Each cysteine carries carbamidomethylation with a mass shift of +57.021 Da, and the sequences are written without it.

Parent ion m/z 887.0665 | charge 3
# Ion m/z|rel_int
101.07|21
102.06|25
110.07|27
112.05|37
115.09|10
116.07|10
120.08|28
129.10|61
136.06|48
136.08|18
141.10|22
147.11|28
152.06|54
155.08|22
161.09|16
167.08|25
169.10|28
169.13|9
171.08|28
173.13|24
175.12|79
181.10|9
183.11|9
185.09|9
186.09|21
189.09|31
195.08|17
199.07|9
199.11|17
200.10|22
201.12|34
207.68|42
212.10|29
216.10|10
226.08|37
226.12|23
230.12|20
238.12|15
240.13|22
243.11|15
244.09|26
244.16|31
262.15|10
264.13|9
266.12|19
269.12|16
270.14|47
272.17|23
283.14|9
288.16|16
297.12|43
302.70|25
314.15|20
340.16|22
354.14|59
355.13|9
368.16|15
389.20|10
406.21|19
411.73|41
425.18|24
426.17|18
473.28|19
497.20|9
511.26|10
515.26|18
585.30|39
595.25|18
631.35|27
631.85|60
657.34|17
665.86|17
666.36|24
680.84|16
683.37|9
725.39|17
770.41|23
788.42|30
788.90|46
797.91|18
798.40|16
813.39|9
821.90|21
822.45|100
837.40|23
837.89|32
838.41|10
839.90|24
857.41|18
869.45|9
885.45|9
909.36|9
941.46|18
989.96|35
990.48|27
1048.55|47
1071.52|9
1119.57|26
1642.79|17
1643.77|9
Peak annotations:
a1 102.06
H immonium 110.07
y1 175.12
int(AGA) 200.10
a2 216.10
b2-H2O 226.08
int(AAP) 240.13
int(NAG) 243.11
b2 244.09
b3-H2O 297.12
int(NAGA) 314.15
b4-H2O 354.14
b4-NH3 355.13
y7²⁺ 411.73
b5-H2O 425.18
b5-NH3 426.17
b6-NH3 497.20
y4 515.26
y6 725.39
y15-NH3²⁺ 813.39
y15²⁺ 821.90
y7 822.45
y16²⁺ 857.41
y18²⁺ 941.46
y9 1048.55
y10 1119.57
y15 1642.79
Interpretation: ENAGAAPS(+79.97)PAAPSHSDAPEPPINPER, fairly confident
PTMs: phosphorylation on S8
Elemental formula: C109H168N33O43P
Theoretical neutral mass: 2658.1711 Da
Error: +2.5 ppm
Intensity explained: 32%
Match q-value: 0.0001
Protein: THO complex subunit 2 (NCU07002, Q7SAE9)
Taxon: Neurospora crassa
Residues the ladder does not order: E1-N2, A3-S8, P9-A10, P12-D16, P18-E19, P21-I22, N23-E25

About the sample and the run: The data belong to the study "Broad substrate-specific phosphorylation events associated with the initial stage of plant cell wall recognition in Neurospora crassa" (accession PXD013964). Biological source: Neurospora crassa. Digestion was done with trypsin. Run on Q Exactive.